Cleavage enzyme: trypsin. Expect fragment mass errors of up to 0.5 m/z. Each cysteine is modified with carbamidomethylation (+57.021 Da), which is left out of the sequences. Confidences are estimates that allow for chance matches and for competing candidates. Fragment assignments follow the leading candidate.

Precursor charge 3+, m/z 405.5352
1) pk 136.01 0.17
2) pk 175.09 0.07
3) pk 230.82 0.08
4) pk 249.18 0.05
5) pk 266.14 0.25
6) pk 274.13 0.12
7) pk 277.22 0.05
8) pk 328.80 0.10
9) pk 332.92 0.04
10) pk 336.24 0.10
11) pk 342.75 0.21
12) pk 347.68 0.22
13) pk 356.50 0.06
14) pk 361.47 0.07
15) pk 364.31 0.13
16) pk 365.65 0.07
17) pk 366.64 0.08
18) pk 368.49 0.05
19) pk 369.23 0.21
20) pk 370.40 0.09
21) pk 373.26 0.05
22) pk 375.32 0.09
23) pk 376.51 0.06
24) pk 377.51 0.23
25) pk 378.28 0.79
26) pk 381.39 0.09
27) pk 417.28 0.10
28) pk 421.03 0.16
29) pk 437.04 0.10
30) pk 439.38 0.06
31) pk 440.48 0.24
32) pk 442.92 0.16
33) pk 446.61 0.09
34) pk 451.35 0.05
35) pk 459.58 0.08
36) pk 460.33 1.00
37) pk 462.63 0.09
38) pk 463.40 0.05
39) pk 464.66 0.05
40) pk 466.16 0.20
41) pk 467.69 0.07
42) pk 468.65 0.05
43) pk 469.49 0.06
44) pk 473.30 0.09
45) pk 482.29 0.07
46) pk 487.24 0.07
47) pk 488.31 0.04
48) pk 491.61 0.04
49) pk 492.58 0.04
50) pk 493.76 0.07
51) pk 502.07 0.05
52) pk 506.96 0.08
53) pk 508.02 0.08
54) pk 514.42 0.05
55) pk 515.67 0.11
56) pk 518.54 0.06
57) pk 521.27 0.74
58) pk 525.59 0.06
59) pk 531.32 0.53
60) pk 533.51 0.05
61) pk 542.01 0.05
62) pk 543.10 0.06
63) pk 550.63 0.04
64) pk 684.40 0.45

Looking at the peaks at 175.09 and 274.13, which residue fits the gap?
Measured gap 99.04 versus residue mass 99.07: a match to valine (V).

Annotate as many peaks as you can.
ion	m/z
y1 +R	175.09
y2 +V	274.13
y4 +GE	460.33
y5 +A	531.32
y5 2+	266.14
y6 2+ +Y	347.68
b6	684.40
b6 2+	342.75
b7 2+ +A	378.28
b7-H2O 2+	369.23
imm. Y	136.01

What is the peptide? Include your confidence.
RGGSYYAGEVR (99%)

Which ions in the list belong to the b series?
b6 and b7.

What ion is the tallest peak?
The annotation at m/z 460.33 is y4, which stands for the last 4 residues (GEVR), charge 1+.

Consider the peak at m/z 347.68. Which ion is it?
m/z 347.68 = y6 2+; the last 6 residues (YAGEVR), charge 2+.